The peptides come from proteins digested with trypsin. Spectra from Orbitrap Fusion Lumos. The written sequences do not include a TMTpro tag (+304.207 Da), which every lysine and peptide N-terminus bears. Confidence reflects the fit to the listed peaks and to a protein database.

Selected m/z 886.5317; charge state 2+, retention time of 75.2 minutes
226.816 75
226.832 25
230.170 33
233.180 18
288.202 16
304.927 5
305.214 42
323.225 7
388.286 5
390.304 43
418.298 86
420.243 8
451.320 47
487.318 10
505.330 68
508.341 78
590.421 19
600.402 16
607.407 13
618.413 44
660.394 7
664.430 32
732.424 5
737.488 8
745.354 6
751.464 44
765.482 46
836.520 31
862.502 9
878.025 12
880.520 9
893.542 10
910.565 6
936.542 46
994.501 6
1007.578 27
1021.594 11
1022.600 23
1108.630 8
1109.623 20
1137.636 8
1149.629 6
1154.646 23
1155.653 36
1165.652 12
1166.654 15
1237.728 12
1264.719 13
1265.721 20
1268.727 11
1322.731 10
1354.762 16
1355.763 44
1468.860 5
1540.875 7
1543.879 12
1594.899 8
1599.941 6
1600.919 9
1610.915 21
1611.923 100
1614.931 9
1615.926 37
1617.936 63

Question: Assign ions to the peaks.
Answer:
- 451.320: y1 +K
- 508.341: y2 +G
- 607.407: y3 +V
- 664.430: y4 +G
- 751.464: y5 +S
- 936.542: y7 +GQ
- 1007.578: y8 +A
- 1154.646: y9 +F
- 1354.762: y11 +SI
- 418.298: b1 +I
- 505.330: b2 +S
- 618.413: b3 +I
- 765.482: b4 +F
- 836.520: b5 +A
- 893.542: b6 +G
- 1021.594: b7 +Q
- 1108.630: b8 +S
- 1165.652: b9 +G
- 1264.719: b10 +V
- 487.318: b2-H2O
- 600.402: b3-H2O
- 390.304: a1
- 590.421: a3
- 737.488: a4
- 878.025: precursor-NH3 2+
- 305.214: intact tag
- 1166.654: b9 M+1
- 1265.721: b10 M+1

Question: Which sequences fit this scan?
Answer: ISIFAGQSGVGK, confident